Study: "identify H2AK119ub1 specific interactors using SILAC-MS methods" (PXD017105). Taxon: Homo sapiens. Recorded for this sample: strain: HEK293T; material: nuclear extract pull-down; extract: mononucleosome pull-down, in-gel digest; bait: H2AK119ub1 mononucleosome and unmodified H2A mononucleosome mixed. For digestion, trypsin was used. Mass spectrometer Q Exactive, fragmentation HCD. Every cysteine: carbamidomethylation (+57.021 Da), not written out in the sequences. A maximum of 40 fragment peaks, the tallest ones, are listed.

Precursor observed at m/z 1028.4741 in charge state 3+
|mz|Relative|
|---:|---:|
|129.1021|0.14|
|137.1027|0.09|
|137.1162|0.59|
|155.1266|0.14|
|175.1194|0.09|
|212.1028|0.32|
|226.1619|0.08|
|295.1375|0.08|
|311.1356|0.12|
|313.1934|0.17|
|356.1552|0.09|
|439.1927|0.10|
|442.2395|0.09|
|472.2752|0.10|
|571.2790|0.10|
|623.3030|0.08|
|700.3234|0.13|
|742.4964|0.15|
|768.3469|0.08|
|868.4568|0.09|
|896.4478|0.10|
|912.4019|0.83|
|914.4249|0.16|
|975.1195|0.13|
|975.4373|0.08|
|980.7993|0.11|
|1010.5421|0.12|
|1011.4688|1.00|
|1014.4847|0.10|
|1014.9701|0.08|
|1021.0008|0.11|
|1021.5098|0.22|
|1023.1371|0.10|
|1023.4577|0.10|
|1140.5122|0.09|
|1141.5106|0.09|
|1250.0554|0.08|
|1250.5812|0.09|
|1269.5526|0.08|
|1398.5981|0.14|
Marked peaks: 155.1266 -> y1 +K(+8) | 226.1619 -> y2 +A | 313.1934 -> y3 +S | 442.2395 -> y4 +E | 571.2790 -> y5 +E | 700.3234 -> y6 +E | 912.4019 -> y8 +PD | 1140.5122 -> y10 +ID | 1269.5526 -> y11 +E | 1398.5981 -> y12 +E | 1014.4847 -> y17²⁺ | 356.1552 -> b4 | 137.1162 -> y1-H2O | 439.1927 -> b5-H2O | 1141.5106 -> y10+i
Potential peptides:
* SGPNTQNEDIEK(+8)EVK(+8)EEIDPDEEESAK(+8) (0.90)
Modified residues: a heavy SILAC label on K12, a heavy SILAC label on K15 and a heavy SILAC label on K27 | Theoretical neutral mass: 3082.4164 Da | Mass error: -5.2 ppm | Matched intensity: 43% | Cleavages seen: 12 of 26 | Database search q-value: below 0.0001 | Species: Homo sapiens | Precursor neutral mass: 3082.400 Da